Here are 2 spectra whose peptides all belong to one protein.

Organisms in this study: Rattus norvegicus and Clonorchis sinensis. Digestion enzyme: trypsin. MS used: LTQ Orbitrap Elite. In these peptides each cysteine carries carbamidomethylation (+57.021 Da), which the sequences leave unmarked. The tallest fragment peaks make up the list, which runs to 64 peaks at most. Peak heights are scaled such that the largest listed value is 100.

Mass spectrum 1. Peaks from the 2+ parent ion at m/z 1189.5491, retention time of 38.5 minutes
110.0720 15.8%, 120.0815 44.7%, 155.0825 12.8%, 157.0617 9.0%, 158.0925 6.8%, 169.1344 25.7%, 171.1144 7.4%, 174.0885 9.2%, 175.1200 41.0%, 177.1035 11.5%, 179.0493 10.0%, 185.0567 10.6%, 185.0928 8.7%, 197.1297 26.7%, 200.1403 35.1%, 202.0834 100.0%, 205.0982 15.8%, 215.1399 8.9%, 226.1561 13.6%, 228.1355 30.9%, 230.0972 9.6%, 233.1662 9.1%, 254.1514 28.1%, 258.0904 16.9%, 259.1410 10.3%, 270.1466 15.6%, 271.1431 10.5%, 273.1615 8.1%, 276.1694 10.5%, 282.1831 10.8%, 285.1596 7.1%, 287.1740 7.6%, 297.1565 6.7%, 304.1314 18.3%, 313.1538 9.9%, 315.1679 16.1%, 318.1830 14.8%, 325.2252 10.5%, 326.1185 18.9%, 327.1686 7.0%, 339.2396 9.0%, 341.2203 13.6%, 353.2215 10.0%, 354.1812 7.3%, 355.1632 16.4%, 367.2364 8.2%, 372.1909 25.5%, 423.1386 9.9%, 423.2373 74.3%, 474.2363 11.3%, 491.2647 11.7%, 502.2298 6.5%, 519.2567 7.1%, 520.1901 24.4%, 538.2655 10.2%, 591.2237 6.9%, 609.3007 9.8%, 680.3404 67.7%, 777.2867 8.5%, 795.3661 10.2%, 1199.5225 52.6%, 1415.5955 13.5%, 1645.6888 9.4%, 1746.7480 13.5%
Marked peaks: y1 at 175.12, y2 at 276.17, y3 at 423.24, y4 at 538.27, y5 at 609.30, y6 at 680.34, y7 at 795.37, y10 at 1199.52, y12 at 1415.60, y14 at 1645.69, y15 at 1746.75, b2 at 202.08, b3 at 315.17, b4 at 372.19, b5 at 519.26, y1-NH3 at 158.09, y2-NH3 at 259.14, b2-NH3 at 185.06, b3-H2O at 297.16, b4-H2O at 354.18, b4-NH3 at 355.16, b5-NH3 at 502.23, a2 at 174.09, a3 at 287.17, a5 at 491.26, int(IG) at 171.11, int(GF-CO) at 177.10, int(IT-H2O) at 197.13, int(NI-CO) at 200.14, int(GF) at 205.10, int(IT) at 215.14, int(NI) at 228.14, int(PC-CO) at 230.10, int(PC) at 258.09, int(NIG) at 285.16, int(IGF) at 318.18, int(CFD) at 423.14, int(PCFD) at 520.19, int(PCFDA) at 591.22, immonium F at 120.08
Interpretation: SNIGFITTESEPCFDAADFTR
Confidence: confident

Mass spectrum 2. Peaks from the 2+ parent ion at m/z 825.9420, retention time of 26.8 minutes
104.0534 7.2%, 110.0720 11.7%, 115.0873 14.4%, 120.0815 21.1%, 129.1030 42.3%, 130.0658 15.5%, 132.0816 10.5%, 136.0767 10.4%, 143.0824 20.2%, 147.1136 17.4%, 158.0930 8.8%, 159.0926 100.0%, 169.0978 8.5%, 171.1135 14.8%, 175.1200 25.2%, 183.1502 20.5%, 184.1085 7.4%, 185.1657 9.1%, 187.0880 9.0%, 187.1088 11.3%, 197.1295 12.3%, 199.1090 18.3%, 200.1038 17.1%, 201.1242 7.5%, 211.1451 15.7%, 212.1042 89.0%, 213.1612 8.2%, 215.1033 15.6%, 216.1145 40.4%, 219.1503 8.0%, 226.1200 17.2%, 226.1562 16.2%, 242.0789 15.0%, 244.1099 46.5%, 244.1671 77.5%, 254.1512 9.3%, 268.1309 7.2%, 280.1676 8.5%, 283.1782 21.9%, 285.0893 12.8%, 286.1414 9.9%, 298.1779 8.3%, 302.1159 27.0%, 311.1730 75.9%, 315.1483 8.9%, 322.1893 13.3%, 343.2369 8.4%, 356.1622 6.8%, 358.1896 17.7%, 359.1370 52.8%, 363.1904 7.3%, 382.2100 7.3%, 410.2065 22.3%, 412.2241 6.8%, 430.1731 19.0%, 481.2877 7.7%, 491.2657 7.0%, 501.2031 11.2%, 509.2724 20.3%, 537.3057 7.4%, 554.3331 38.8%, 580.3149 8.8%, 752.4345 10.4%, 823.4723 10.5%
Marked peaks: y1 at 147.11, y2 at 244.17, y3 at 343.24, y5 at 554.33, y7 at 752.43, y8 at 823.47, b2 at 143.08, b3 at 200.10, y1-H2O at 129.10, y2-H2O at 226.16, y5-NH3 at 537.31, a2 at 115.09, int(PNV) at 311.17, int(AGW) at 315.15, int(GWD) at 359.14, int(PTPN) at 410.21, int(TPNV) at 412.22, int(AGWD) at 430.17, int(PTPNV) at 509.27, immonium W at 159.09
Interpretation: AAGWDVIDAPTPNVPK
Confidence: confident

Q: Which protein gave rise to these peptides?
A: Glycine amidinotransferase (CLF_109091, H2KUH6, Clonorchis sinensis).

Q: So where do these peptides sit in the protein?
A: SNIGFITTESEPCFDAADFTR (222-242), AAGWDVIDAPTPNVPK (315-330).

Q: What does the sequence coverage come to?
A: A total of 37 of 413 residues (9%).